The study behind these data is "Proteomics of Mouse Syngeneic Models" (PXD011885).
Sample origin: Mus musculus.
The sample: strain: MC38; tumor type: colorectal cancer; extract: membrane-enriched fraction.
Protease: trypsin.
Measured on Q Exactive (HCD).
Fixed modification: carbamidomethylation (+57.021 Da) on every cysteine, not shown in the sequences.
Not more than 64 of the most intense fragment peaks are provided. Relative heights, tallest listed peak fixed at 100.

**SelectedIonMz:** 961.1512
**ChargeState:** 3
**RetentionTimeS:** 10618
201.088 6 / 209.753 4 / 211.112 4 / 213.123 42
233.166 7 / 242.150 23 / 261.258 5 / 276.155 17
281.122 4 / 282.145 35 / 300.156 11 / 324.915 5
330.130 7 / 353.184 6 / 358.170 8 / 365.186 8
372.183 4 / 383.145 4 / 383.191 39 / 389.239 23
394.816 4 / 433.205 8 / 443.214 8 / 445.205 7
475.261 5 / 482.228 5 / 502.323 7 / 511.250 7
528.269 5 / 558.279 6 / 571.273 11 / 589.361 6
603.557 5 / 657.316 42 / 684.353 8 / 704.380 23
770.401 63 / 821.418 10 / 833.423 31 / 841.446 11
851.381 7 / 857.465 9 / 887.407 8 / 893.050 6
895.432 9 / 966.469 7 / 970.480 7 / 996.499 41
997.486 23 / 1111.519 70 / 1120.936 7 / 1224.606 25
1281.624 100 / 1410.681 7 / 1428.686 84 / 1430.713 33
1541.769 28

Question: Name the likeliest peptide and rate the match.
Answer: [Acetyl]-AVSTQQLAEELQIFGLDYEDSLLEK [very high, 99%]

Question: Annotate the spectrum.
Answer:
m/z 1281.624: y11
m/z 1428.686: y12
m/z 1111.519: y9
m/z 770.401: b7
m/z 213.123: b2
m/z 657.316: b6
m/z 996.499: y8
m/z 383.191: b4-H2O
m/z 282.145: b3-H2O
m/z 833.423: y7
m/z 1541.769: y13
m/z 1224.606: y10
m/z 242.150: int(QL)
m/z 389.239: y3
m/z 704.380: y6
m/z 276.155: y2
m/z 841.446: b8
m/z 300.156: b3
m/z 443.214: int(LAEE)
m/z 433.205: int(FGLD)
m/z 358.170: int(TQQ)
m/z 1410.681: y12-H2O
m/z 445.205: int(STQQ)
m/z 970.480: b9
m/z 511.250: b5-H2O
m/z 502.323: y4
m/z 330.130: int(AEE)
m/z 589.361: y5
m/z 201.088: int(AE)

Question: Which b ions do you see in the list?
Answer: b2, b3, b6, b7, b8 and b9.

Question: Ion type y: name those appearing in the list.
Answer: y2, y3, y4, y5, y6, y7, y8, y9, y10, y11, y12 and y13.

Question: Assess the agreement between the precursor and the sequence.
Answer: That is an error of +1.3 ppm, since the calculated m/z is 961.1500.

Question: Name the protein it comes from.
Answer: DNA polymerase alpha subunit B (Pola2, P33611), residues 2 to 26.